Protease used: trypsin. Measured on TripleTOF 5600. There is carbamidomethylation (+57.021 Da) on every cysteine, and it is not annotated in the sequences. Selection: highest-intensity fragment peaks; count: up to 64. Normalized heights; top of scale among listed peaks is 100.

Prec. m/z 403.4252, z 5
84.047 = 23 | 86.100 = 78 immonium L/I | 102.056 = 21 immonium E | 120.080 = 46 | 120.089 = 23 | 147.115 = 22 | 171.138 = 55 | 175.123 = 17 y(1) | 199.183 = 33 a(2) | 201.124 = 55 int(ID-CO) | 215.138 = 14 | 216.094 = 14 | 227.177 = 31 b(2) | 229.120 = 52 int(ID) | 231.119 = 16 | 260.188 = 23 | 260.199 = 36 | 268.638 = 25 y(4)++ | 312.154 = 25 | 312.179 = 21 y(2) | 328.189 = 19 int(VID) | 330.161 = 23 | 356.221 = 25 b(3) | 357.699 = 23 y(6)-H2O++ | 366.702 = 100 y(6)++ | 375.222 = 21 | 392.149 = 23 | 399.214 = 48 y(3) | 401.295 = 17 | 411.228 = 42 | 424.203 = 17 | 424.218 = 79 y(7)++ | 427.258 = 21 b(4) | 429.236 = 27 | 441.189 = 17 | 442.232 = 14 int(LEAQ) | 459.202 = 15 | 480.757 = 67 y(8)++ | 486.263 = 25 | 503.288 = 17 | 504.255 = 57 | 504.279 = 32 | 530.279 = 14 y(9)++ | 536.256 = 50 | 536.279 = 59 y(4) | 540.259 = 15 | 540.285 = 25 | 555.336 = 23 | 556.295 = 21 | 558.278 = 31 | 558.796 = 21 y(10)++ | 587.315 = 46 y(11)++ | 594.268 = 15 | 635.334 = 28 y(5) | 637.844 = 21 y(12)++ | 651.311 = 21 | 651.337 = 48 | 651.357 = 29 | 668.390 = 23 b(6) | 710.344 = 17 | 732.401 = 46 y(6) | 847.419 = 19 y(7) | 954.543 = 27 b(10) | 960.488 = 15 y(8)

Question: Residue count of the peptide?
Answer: 19 residues.

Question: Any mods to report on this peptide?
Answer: Nope.

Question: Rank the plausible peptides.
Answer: LLEAQIATGGVIDPVHSHR
Estimated probability: 99%

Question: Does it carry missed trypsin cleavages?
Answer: No.